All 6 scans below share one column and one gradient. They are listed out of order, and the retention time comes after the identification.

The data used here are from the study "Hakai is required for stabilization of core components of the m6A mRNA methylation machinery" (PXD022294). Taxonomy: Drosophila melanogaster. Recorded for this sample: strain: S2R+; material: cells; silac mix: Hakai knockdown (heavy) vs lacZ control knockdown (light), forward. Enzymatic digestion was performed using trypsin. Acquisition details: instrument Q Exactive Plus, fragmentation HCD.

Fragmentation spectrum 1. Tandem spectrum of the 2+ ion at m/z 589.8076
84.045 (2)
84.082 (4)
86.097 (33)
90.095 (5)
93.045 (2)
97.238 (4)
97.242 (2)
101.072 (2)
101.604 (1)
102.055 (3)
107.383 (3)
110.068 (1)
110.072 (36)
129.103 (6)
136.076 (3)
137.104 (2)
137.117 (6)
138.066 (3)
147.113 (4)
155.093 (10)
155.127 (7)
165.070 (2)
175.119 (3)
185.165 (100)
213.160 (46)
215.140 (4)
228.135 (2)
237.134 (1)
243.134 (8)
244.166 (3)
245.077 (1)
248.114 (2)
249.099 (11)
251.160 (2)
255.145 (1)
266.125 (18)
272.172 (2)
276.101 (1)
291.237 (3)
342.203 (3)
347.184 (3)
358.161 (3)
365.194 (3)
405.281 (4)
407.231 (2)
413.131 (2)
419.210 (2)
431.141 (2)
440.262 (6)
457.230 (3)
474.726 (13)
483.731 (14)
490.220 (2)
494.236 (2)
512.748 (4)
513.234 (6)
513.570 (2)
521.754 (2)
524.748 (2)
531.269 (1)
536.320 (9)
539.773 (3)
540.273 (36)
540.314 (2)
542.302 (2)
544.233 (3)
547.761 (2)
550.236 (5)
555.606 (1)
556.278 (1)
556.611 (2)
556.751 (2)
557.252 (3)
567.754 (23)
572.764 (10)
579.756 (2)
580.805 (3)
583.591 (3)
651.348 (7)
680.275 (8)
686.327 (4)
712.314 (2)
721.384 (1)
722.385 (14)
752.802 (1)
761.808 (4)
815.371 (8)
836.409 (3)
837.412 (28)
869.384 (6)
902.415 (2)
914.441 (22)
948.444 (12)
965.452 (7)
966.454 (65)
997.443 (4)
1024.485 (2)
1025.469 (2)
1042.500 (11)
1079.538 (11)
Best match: VLEDADMNK(+8.01)K(+8.01) 99%
Fragment ions:
ion	m/z
y1+	155.13
y2+	291.24
y3+	405.28
y4+	536.32
y5+	651.35
y6+	722.39
y7+	837.41
y7++	419.21
y8+	966.45
y8++	483.73
y9+	1079.54
y9++	540.27
b2+	213.16
b3+	342.20
b4+	457.23
b9+	1024.49
b9++	512.75
y1-H2O+	137.12
y8-H2O+	948.44
y8-H2O++	474.73
y9-H2O++	531.27
a2+	185.17
precursor-H2O++	580.81
int. LE-CO	215.14
int. LE	243.13
int. ED	245.08
int. NK(+8.01)	251.16
int. LED	358.16
int. EDAD	431.14
imm. E-H2O	84.05
imm. L/I	86.10
imm. E	102.06
Eluted at 22.5 min

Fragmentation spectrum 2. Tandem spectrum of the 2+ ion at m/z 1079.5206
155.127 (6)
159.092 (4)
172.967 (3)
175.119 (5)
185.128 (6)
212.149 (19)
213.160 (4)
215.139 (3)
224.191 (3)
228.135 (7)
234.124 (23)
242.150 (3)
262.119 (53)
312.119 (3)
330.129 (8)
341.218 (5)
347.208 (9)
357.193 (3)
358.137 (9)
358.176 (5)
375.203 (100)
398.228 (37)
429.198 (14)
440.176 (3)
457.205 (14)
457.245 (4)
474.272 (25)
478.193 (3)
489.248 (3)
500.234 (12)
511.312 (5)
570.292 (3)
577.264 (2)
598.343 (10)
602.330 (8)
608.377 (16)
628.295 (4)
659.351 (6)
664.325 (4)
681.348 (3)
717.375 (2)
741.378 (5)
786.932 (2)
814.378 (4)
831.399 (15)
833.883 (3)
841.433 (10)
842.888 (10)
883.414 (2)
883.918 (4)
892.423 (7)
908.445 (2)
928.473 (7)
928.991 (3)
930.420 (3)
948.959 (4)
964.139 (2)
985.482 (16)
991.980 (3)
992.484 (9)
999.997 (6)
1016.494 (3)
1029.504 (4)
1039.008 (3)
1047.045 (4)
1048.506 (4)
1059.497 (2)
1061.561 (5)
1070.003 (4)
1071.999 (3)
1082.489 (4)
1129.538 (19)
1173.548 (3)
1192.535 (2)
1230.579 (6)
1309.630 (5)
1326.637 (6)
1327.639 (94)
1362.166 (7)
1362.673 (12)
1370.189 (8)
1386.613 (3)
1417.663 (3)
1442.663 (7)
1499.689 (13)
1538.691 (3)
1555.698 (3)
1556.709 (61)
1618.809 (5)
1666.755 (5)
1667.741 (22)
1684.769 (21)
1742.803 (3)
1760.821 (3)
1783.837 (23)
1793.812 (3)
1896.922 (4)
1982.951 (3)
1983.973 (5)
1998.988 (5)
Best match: NFIVQGGDPTGSGSGGESIWGK(+8.01) 99%
Fragment ions:
ion	m/z
y1+	155.13
y2+	212.15
y3+	398.23
y4+	511.31
y5+	598.34
y8+	841.43
y10+	985.48
y12+	1129.54
y14+	1327.64
y14++	664.33
y15+	1442.66
y16+	1499.69
y17+	1556.71
y18+	1684.77
y18++	842.89
y19+	1783.84
y19++	892.42
y20+	1896.92
y20++	948.96
b2+	262.12
b3+	375.20
b4+	474.27
b5+	602.33
b6+	659.35
b8+	831.40
b10+	1029.50
b12+	1173.55
b13+	1230.58
b19+	1760.82
y14-H2O+	1309.63
y17-H2O+	1538.69
y18-H2O+	1666.76
y18-NH3+	1667.74
y18-H2O++	833.88
y19-H2O++	883.41
b3-H2O+	357.19
b3-NH3+	358.18
b4-NH3+	457.25
b8-NH3+	814.38
b19-H2O+	1742.80
a2+	234.12
a3+	347.21
int. IV	213.16
int. VQ	228.14
int. IVQ	341.22
int. QGGD	358.14
imm. W	159.09
y19-H2O++ isotope	883.92
Eluted at 106.2 min

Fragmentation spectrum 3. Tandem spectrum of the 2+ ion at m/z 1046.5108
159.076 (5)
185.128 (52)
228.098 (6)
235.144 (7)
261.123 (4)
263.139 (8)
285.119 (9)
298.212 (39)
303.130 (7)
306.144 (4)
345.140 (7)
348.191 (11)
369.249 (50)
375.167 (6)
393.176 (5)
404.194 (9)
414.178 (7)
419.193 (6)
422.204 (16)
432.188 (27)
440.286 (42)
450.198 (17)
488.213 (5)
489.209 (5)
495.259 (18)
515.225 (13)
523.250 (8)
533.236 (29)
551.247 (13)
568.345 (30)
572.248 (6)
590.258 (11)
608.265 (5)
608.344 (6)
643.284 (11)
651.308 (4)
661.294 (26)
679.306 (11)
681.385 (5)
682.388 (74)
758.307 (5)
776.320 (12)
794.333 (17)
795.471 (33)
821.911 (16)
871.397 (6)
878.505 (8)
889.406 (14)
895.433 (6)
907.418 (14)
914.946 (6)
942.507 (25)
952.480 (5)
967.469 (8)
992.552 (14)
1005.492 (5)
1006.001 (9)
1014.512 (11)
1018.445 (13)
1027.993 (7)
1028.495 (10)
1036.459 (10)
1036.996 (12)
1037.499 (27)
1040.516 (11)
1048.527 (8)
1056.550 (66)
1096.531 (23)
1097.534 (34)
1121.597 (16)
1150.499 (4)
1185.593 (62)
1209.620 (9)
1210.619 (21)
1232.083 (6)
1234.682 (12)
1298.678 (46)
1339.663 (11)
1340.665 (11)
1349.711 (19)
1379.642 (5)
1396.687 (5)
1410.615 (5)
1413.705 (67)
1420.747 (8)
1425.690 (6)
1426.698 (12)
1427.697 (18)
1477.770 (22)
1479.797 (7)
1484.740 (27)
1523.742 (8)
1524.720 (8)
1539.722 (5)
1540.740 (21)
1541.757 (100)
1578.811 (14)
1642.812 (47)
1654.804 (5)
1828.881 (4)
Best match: GTSGFTGADLENM(+15.99)INQAALR(+10.01) 99%
Fragment ions:
ion	m/z
y1+	185.13
y2+	298.21
y3+	369.25
y4+	440.29
y5+	568.35
y6+	682.39
y7+	795.47
y8+	942.51
y9+	1056.55
y10+	1185.59
y11+	1298.68
y12+	1413.71
y13+	1484.74
y14+	1541.76
y15+	1642.81
y15++	821.91
y18++	967.47
b2+	159.08
b4+	303.13
b5+	450.20
b6+	551.25
b7+	608.27
b8+	679.31
b9+	794.33
b10+	907.42
b11+	1036.46
b12+	1150.50
b14+	1410.62
y8-CH4SO+	878.51
y9-CH4SO+	992.55
y10-CH4SO+	1121.60
y11-CH4SO+	1234.68
y12-CH4SO+	1349.71
y12-NH3+	1396.69
y13-CH4SO+	1420.75
y14-CH4SO+	1477.77
y14-H2O+	1523.74
y15-CH4SO+	1578.81
y17-H2O+	1828.88
y17-H2O++	914.95
b3-H2O+	228.10
b4-H2O+	285.12
b5-H2O+	432.19
b6-H2O+	533.24
b7-H2O+	590.26
b8-H2O+	661.29
b9-H2O+	776.32
b10-H2O+	889.41
b11-H2O+	1018.45
a5+	422.20
a6+	523.25
a8+	651.31
precursor-CH4SO++	1014.51
precursor-H2O++	1037.50
int. GFT	306.14
int. TGAD	345.14
int. TSGF	393.18
Eluted at 113.3 min

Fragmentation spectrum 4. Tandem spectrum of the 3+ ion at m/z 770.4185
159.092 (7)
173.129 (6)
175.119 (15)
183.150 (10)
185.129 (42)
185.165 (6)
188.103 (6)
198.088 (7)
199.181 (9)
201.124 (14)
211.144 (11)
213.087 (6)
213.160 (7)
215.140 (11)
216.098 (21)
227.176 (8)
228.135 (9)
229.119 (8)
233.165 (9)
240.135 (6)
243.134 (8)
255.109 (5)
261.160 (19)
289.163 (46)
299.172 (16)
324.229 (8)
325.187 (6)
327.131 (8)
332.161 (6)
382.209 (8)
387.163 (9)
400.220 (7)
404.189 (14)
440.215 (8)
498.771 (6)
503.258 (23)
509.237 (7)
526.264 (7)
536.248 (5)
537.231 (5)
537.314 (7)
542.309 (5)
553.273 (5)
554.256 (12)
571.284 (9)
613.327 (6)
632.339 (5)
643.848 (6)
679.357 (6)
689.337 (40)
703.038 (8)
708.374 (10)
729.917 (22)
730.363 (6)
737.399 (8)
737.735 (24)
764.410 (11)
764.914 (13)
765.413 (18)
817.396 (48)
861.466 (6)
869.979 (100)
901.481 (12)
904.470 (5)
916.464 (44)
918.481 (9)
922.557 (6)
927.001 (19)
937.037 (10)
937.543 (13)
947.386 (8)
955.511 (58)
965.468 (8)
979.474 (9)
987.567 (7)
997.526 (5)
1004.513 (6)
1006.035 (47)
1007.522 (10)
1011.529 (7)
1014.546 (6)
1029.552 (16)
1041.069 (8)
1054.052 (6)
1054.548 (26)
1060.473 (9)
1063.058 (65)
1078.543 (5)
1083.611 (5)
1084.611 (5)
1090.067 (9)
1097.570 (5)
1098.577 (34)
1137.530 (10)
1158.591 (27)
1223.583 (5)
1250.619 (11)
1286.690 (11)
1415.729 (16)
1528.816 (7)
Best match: LANTGNPIIEKEIVQWVN(+0.98)NR 95%
Fragment ions:
ion	m/z
y1+	175.12
y2+	289.16
y3+	404.19
y4+	503.26
y5+	689.34
y6+	817.40
y7+	916.46
y8+	1029.55
y9+	1158.59
y10+	1286.69
y10++	643.85
y11+	1415.73
y11++	708.37
y12+	1528.82
y12++	764.91
y14++	869.98
y15++	927.00
y16++	955.51
y17++	1006.04
y18++	1063.06
y19++	1098.58
b2+	185.13
b3+	299.17
b4+	400.22
b6+	571.28
y3-NH3+	387.16
y14-NH3++	861.47
y15-NH3++	918.48
y17-NH3++	997.53
y18-H2O++	1054.05
y18-NH3++	1054.55
y19-NH3++	1090.07
b4-H2O+	382.21
b5-NH3+	440.22
b6-H2O+	553.27
b6-NH3+	554.26
b12-NH3++	632.34
precursor-H2O+++	764.41
int. PI-CO	183.15
int. IV-CO	185.17
int. NT-CO	188.10
int. NT-H2O	198.09
int. II-CO	199.18
int. PI	211.14
int. IV	213.16
int. IE-CO	215.14
int. NT	216.10
int. II	227.18
int. VQ	228.14
int. IE	243.13
int. PII	324.23
int. NPI	325.19
imm. W	159.09
y12++ isotope	765.41
Eluted at 141.6 min

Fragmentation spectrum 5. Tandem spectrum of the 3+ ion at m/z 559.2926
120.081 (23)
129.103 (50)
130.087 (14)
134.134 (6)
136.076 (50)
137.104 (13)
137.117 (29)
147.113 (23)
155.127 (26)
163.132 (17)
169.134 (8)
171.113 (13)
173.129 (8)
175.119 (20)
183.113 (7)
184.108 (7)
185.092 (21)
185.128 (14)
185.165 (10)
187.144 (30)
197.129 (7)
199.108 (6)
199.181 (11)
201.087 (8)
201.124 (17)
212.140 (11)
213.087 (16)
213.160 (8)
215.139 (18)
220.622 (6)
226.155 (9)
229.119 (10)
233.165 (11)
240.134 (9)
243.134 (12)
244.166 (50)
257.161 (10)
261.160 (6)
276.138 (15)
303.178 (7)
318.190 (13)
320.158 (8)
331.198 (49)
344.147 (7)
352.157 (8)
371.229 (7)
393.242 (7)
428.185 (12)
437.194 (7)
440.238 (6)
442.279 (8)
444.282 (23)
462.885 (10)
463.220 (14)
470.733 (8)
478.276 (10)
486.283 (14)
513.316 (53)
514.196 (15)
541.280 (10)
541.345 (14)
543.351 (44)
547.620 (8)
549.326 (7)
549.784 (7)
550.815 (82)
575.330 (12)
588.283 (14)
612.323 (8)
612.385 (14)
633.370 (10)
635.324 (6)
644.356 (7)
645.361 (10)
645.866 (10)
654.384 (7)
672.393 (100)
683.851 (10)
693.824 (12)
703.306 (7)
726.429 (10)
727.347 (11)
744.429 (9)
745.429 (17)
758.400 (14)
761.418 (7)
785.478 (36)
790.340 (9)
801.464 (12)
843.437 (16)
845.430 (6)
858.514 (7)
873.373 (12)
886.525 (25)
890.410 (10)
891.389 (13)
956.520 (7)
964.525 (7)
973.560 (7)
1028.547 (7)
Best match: M(+15.99)KPTNN(+0.98)STLEVISPK 90% / M(+15.99)KPTN(+0.98)NSTLEVISPK 10%
Fragment ions, taking the likeliest candidate:
ion	m/z
y1+	147.11
y2+	244.17
y3+	331.20
y4+	444.28
y5+	543.35
y6+	672.39
y7+	785.48
y7++	393.24
y8+	886.53
y9+	973.56
b2+	276.14
b5+	588.28
b6+	703.31
b6++	352.16
b7+	790.34
b8+	891.39
y1-H2O+	129.10
y1-NH3+	130.09
y2-H2O+	226.16
y6-H2O+	654.38
y9-H2O++	478.28
b2-CH4SO+	212.14
b8-H2O+	873.37
b8-H2O++	437.19
Eluted at 56.0 min

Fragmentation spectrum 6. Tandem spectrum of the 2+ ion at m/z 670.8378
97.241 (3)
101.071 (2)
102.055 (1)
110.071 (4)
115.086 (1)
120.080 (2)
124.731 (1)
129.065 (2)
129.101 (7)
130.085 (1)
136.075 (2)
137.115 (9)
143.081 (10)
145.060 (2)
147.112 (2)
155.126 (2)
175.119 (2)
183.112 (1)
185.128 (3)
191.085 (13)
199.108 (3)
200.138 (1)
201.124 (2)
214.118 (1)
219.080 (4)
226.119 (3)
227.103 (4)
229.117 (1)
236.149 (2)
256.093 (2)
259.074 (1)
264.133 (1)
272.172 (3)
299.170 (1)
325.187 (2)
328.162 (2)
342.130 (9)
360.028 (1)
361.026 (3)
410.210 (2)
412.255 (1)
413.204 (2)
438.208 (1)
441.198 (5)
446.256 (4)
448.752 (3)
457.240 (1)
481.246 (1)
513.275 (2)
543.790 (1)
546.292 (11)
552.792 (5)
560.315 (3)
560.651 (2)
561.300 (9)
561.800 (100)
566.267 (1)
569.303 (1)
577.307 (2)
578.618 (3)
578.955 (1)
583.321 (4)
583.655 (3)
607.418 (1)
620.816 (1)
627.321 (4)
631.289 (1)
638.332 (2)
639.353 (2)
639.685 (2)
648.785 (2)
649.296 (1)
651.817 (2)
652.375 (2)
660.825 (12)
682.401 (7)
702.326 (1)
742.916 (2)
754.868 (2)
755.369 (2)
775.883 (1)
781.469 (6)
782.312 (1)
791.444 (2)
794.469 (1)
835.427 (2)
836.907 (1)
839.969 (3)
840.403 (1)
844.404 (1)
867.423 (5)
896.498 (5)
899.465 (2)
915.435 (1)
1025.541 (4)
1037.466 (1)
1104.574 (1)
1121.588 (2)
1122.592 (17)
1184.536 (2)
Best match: SMPEDVK(+8.01)PYTR(+10.01) 99%
Fragment ions:
ion	m/z
y1+	185.13
y4+	546.29
y5+	682.40
y6+	781.47
y7+	896.50
y7++	448.75
y8+	1025.54
y8++	513.28
y9+	1122.59
y9++	561.80
y10++	627.32
b2+	219.08
y9-H2O+	1104.57
y9-H2O++	552.79
b8-NH3++	438.21
a2+	191.09
int. PE-CO	199.11
int. PE	227.10
int. PED	342.13
int. PEDV	441.20
int. PEDVK(+8.01)	577.31
imm. E	102.06
imm. Y	136.08
Eluted at 42.3 min